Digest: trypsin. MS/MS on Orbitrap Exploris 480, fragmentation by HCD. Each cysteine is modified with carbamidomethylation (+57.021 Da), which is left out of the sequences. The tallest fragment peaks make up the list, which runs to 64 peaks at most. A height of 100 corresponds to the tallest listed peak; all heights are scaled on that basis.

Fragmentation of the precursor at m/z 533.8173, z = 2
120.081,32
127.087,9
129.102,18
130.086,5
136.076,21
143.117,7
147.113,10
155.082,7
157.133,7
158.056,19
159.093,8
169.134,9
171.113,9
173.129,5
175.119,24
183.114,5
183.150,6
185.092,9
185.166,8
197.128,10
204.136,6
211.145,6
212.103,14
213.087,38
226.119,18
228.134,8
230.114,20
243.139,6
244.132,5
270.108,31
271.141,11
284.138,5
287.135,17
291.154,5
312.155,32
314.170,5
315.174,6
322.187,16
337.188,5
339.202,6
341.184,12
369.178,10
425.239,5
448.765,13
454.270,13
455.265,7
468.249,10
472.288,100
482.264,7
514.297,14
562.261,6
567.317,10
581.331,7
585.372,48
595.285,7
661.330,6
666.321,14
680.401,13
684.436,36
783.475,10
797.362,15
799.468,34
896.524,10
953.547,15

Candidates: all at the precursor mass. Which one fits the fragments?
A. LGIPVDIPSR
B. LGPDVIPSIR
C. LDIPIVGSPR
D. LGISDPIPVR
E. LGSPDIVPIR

Option: B; peptide: LGPDVIPSIR. Match counts for b and y ions: 6 for A, 10 for B, 2 for C, 5 for D and 5 for E.

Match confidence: secure
Fragment assignments:
175.119: y1+
472.288: y4+
585.372: y5+
684.436: y6+
799.468: y7+
896.524: y8+
448.765: y8++
953.547: y9+
171.113: b2+
482.264: b5+
455.265: y4-NH3+
143.117: a2+
454.270: a5+
270.108: internal-GPD
312.155: internal-PDV
369.178: internal-GPDV
425.239: internal-PDVI